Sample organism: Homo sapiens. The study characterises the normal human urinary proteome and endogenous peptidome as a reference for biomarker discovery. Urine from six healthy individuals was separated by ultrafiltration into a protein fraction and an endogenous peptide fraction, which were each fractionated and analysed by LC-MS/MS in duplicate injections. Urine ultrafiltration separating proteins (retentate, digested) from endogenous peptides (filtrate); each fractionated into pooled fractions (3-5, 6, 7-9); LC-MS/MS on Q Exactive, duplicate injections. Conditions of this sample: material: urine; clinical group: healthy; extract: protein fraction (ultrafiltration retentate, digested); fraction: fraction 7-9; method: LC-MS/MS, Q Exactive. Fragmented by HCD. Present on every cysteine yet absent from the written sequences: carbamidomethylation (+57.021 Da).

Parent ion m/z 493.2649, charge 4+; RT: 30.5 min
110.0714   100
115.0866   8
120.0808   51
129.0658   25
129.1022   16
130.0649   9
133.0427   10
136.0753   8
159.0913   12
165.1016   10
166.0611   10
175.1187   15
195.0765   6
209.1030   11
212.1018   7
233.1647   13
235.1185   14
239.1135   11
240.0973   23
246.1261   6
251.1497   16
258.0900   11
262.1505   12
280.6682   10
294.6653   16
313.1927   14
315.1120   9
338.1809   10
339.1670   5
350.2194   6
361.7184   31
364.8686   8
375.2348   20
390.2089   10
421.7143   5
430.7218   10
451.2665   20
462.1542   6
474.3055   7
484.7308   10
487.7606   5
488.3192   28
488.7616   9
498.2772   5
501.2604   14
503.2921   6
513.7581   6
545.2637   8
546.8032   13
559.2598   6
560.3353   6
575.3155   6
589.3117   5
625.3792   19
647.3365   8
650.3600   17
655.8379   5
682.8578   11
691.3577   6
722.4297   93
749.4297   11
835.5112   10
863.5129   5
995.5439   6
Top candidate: QQVLHAGSGPCLPHLLSR (near certain)
Formula: C85H140N28O24S
Intensity explained: 69%
Organism: Homo sapiens
Residues whose order the peaks leave open: Q1-L4, G7-S8
Explained peaks:
imm H: 110.07
int AG: 129.07
imm C(cam): 133.04
y1: 175.12
int HA: 209.10
int PH: 235.12
b2-H2O: 239.11
b2-NH3: 240.10
int LH: 251.15
int PC: 258.09
y2: 262.15
b5-H2O(2+): 294.67
y5(2+): 313.19
int GPC: 315.11
b3-H2O: 338.18
b3-NH3: 339.17
int VLH: 350.22
y6(2+): 361.72
y9(3+): 364.87
y3: 375.23
b9-H2O(2+): 430.72
b4-H2O: 451.27
y4: 488.32
p-H2O(4+): 488.76
y8(2+): 498.28
y14(3+): 501.26
y9(2+): 546.80
b11-H2O(2+): 559.26
y10(2+): 575.32
b5-NH3: 589.31
y5: 625.38
y12(2+): 647.34
y13(2+): 682.86
y6: 722.43
y7: 835.51
y8: 995.54